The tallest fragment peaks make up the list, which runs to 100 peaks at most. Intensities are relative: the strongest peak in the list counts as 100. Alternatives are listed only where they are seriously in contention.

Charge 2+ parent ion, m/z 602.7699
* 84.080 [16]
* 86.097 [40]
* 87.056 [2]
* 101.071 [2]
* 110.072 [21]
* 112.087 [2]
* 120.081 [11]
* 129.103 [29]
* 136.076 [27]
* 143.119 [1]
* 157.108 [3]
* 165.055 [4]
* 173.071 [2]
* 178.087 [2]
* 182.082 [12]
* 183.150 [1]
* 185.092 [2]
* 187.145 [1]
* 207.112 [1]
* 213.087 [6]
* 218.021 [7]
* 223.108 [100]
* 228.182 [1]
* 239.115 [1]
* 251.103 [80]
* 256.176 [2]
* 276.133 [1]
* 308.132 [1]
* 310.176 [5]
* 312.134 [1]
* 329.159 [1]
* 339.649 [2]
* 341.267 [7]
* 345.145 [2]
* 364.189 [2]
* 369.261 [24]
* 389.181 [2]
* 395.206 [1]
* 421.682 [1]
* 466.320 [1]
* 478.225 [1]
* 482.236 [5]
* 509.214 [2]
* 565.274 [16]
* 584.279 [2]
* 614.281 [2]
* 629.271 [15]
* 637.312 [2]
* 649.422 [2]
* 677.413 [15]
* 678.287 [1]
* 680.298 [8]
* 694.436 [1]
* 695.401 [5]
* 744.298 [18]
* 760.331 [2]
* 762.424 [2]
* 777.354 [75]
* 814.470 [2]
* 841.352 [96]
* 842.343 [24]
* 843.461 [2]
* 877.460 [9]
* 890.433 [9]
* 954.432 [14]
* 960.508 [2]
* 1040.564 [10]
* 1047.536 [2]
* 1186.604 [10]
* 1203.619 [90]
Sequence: SYLPDM[Oxidation]SGRY - confident
PTMs: oxidation on M6
Chemical formula: C52H77N13O18S
Theoretical neutral mass: 1203.5230 Da
Error: +1.8 ppm
Intensity explained: 61%
From protein: Filamin-C (FLNC, Q14315)
Taxon: Homo sapiens
Neutral mass: 1203.525 Da
Fragment matches: 86.10 = imm. L/I, 112.09 = imm. R-NH3, 136.08 = imm. Y, 182.08 = y1, 185.09 = internal PD-CO, 213.09 = internal PD, 223.11 = a2, 251.10 = b2, 364.19 = b3, 395.21 = y3, 482.24 = y4, 565.27 = y5-CH4SO, 629.27 = y5, 680.30 = y6-CH4SO, 744.30 = y6, 777.35 = y7-CH4SO, 841.35 = y7, 890.43 = y8-CH4SO, 954.43 = y8

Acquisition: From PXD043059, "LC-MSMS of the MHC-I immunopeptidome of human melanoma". The sample material stems from Homo sapiens. Sample conditions: extract: MHC class I immunoprecipitated peptides. The experiment did not involve protease digestion of the sample. The measurements were made on orbitrap.